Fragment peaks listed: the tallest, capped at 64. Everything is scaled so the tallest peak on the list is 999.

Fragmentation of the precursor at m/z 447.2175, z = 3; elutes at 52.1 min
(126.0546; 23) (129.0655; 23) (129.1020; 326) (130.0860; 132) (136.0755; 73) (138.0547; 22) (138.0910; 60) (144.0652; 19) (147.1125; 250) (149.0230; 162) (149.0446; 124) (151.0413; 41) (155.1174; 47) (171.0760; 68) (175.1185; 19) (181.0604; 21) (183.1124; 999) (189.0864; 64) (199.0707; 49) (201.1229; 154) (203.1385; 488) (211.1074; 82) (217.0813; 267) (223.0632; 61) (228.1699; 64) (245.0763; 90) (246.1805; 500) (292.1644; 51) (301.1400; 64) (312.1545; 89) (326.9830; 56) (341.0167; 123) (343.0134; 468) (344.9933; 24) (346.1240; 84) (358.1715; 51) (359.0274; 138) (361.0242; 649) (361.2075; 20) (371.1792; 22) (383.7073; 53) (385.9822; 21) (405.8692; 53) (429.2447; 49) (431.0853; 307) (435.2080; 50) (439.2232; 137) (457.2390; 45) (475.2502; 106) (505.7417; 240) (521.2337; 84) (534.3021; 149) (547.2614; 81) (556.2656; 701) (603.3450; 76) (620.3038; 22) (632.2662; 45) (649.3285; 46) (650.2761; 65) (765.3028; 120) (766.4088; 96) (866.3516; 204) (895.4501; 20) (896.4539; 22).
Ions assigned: 147.11 = y1, 246.18 = y2, 361.21 = y3, 475.25 = y4, 603.35 = y5, 766.41 = y6, 383.71 = y6++, 895.45 = y7, 505.74 = y8++, 556.27 = y9++, 371.18 = y9+++, 129.10 = y1-H2O, 130.09 = y1-NH3, 228.17 = y2-H2O, 457.24 = y4-H2O, 439.22 = y7-H2O++, 547.26 = y9-H2O++, 211.11 = b2-H2O, 312.15 = b3-H2O, 201.12 = a2, 346.12 = int(TDE), 358.17 = int(KND), 521.23 = int(YKND), 136.08 = immonium Y, 896.45 = y7 M+1
Hits:
  EVTDEYKNDVK - 0.99
PTMs: none; Chemical formula: C57H90N14O23; Error: +0.3 ppm; Matched intensity: 40%; Backbone bonds with an ion: 9 of 10; Peptide ends: one end was not made by the enzyme; Stretches of unproven order: E1-V2

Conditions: The sample was taken from Homo sapiens. Method development for quantitative O-glycoproteomics using data-independent acquisition with a spectral library of core1 O-glycopeptides built from cell lines and human serum. Conditions of this sample: material: serum; depletion: top 12 abundant proteins depleted; extract: Jacalin lectin enrichment (T/Tn glycopeptides), high-pH fractionated. Enzyme used for proteolysis: trypsin. Spectra were acquired by HCD fragmentation; the instrument was Orbitrap Fusion.